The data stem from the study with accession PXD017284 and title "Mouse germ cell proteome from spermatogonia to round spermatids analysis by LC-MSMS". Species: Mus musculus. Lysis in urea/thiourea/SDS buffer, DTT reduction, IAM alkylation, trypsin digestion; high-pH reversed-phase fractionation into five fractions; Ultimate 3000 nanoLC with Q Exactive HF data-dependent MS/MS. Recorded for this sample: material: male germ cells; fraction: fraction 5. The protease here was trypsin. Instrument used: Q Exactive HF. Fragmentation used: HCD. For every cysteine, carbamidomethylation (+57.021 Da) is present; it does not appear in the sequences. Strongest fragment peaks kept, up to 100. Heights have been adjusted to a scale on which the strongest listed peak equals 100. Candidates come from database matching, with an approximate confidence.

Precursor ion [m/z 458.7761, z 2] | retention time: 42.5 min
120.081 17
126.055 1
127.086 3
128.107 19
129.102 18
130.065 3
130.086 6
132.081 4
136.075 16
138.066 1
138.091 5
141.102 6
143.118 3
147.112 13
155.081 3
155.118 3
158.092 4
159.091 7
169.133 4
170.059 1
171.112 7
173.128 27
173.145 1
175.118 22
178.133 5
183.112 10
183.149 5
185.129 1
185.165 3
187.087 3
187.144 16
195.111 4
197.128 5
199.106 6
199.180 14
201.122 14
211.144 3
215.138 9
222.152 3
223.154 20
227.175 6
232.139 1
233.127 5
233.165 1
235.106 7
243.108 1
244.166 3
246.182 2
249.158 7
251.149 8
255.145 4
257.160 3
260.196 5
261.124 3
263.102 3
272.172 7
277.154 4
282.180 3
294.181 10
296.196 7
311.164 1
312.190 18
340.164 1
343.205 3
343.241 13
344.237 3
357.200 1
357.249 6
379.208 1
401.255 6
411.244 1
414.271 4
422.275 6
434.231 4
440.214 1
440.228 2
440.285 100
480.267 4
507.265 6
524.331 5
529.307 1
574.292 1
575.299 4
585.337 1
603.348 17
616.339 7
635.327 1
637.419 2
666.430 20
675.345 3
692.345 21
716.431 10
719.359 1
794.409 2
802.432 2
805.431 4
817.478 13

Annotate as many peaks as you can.
147.112 -> y(1), 246.182 -> y(2), 440.285 -> y(4), 603.348 -> y(5), 716.431 -> y(6), 817.478 -> y(7), 201.122 -> b(2), 129.102 -> y(1)-H2O, 130.086 -> y(1)-NH3, 422.275 -> y(4)-H2O, 183.112 -> b(2)-H2O, 296.196 -> b(3)-H2O, 173.128 -> a(2), 294.181 -> PPV internal, 136.075 -> immonium Y

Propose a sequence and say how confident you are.
VTLYPPVK (confident, 99%)

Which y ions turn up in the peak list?
y1, y2, y4, y5, y6 and y7.

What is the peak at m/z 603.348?
Assignment for m/z 603.348: y(5), i.e. the last 5 residues (YPPVK), charge 1+.

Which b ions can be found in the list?
b2.